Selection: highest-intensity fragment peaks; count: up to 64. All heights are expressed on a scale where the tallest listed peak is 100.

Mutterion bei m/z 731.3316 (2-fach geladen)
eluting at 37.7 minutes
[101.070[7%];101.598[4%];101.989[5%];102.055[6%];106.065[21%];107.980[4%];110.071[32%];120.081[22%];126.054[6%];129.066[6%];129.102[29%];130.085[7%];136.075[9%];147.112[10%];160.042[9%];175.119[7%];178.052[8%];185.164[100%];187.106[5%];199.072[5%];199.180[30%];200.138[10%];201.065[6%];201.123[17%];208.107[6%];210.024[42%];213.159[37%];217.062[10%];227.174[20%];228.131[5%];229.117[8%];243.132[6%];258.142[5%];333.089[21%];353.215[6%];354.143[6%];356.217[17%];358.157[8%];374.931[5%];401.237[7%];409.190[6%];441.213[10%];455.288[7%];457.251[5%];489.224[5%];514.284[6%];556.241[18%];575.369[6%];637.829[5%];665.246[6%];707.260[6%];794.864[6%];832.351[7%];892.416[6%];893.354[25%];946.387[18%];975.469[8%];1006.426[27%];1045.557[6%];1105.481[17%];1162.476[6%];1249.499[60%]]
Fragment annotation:
m/z 147.112: y1 +K
m/z 441.213: y3 +YM
m/z 556.241: y4 +D
m/z 832.351: y6 +FE
m/z 946.387: y7 +N
m/z 1162.476: y9 +SE
m/z 1249.499: y10 +S
m/z 213.159: b2 +LV
m/z 129.102: y1-H2O
m/z 130.085: y1-NH3
m/z 185.164: a2
m/z 102.055: imm. E
m/z 120.081: imm. F
m/z 136.075: imm. Y
Top candidate: LVSSENFEDYMK
Estimated confidence: secure
Also possible: none
Modified residues: none; Elemental formula: C64H96N14O23S; Cleavages seen: 7 of 11; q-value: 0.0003; Taxon: Homo sapiens; Order taken from the database: L1-V2, S4-E5, F7-E8, Y10-M11
Probable second peptide in the scan: LLEVISVC(+57.02)DC(+57.02)PR [z=2] - y1 175.119, b2 227.174, b3 356.217, b4 455.288, y5 707.260, y7 893.354

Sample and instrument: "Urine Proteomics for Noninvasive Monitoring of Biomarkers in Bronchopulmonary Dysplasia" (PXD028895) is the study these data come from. Sample origin: Homo sapiens. Conditions of this sample: material: urine; time: within 72 hours of birth; extract: MStern Blotting tryptic digest. Digest: trypsin. The instrument in this experiment was Q Exactive; ions were fragmented by HCD.